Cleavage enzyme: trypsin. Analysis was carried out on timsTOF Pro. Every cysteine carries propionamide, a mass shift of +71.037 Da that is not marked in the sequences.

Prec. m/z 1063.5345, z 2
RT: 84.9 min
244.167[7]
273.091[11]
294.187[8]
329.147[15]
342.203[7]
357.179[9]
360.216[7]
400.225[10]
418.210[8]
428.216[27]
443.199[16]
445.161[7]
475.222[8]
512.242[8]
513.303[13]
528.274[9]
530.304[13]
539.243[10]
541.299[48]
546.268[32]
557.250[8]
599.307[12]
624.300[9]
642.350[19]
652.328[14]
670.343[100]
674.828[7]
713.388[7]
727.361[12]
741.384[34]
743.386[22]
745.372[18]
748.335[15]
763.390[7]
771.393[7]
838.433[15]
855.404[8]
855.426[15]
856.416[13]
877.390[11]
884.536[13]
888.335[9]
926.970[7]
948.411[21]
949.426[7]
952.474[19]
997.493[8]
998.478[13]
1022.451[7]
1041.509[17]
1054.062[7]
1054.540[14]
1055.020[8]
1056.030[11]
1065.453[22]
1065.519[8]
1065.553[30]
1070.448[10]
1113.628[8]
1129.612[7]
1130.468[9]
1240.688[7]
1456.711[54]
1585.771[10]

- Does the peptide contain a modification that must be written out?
  None to report.

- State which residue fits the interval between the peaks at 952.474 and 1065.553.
  Peak-to-peak difference 113.079; matches leucine or isoleucine (L/I), residue mass 113.084.

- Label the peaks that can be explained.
  y6: 748.335
y7 +E: 877.390
y8 +A: 948.411
y13: 1456.711
y14 +E: 1585.771
b4: 329.147
b5 +V: 428.216
b6 +L: 541.299
b7 +E: 670.343
b9 +PA: 838.433
b10 +N: 952.474
b11 +L: 1065.553
b7-H2O: 652.328
a6: 513.303
a7: 642.350
precursor-H2O 2+: 1054.540
precursor-NH3 2+: 1055.020
internal EVL: 342.203
internal AGEV: 357.179

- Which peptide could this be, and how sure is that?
  AAGEVLEPANLLAEEKDEDL
Probability correct: 0.99

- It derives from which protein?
  V-type proton ATPase subunit D (ATP6V1D, Q9Y5K8), residues 225 to 244.

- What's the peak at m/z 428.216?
  What appears at m/z 428.216 is b5, namely the first 5 residues (AAGEV), charge 1+.